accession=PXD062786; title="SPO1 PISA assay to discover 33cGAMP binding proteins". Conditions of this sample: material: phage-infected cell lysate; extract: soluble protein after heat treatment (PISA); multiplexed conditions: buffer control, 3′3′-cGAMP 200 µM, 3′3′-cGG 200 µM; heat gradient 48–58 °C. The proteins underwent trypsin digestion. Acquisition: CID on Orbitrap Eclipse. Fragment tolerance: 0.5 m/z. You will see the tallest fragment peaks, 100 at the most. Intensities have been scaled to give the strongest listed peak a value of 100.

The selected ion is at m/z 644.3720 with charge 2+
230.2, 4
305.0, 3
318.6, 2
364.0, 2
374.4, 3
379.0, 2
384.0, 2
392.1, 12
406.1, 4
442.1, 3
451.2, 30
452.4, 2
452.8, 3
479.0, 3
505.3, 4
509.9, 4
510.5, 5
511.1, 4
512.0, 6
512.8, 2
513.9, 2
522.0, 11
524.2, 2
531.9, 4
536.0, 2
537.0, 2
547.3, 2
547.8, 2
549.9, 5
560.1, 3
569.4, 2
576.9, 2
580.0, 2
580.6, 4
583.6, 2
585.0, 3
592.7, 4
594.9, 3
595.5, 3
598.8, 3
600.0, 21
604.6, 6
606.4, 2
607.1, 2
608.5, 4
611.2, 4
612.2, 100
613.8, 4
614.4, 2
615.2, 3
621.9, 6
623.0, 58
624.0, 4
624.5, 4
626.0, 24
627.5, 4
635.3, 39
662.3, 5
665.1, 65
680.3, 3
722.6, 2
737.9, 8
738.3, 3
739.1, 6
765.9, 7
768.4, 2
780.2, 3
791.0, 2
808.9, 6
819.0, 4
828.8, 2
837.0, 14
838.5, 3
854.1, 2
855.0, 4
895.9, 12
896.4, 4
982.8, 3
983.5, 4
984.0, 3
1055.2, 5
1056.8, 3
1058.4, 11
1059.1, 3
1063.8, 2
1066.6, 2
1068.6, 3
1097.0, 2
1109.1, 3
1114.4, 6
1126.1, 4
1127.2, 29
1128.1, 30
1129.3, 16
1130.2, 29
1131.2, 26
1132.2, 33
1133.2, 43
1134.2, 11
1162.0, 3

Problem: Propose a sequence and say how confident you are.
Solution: (+304.21)-SSADTAK(+304.21), probability 95%

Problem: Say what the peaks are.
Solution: 364.0: a1 | 392.1: b1 | 451.2: y1 or a2 | 479.0: b2 | 522.0: y2 or a3 | 549.9: b3 | 623.0: y3 | 624.0: y3 iso1 | 635.3: precursor-H2O^2 | 665.1: b4 | 837.0: b6 | 896.4: y6